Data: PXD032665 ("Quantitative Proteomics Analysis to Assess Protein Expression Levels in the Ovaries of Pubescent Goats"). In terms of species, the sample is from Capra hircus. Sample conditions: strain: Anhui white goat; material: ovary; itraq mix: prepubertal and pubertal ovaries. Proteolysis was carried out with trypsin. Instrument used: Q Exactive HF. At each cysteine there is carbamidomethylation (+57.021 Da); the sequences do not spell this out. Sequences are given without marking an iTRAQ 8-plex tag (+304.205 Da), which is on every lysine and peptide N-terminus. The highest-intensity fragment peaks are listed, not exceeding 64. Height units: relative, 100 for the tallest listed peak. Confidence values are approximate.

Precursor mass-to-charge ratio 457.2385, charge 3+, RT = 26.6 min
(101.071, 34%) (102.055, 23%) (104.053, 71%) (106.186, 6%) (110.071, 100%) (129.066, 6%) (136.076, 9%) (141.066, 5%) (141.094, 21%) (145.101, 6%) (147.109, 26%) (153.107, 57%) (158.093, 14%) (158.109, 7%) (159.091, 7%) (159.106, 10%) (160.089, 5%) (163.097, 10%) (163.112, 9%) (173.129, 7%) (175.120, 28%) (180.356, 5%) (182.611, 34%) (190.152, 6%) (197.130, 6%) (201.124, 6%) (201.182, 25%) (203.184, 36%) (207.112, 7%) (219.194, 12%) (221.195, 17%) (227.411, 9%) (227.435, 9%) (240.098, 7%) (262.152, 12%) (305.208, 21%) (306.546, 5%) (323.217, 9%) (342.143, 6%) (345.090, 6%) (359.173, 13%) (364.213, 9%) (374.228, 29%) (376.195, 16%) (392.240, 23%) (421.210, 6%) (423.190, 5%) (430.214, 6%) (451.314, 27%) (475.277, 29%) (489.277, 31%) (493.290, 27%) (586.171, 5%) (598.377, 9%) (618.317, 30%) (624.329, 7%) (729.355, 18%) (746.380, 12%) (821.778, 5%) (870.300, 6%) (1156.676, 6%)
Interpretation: STMQELNSR (99%)
Precursor mass error: -2.7 ppm
Matched intensity: 39%
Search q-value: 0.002
Taxon: Homo sapiens
Matched peaks:
* 101.071 = Q immonium
* 102.055 = E immonium
* 104.053 = M immonium
* 158.093 = y1-NH3
* 175.120 = y1
* 262.152 = y2
* 359.173 = y3-NH3
* 376.195 = y3
* 392.240 = b1
* 430.214 = y7-H2O^2
* 475.277 = b2-H2O
* 489.277 = y4
* 493.290 = b2
* 618.317 = y5
* 624.329 = b3
* 729.355 = y6-NH3
* 746.380 = y6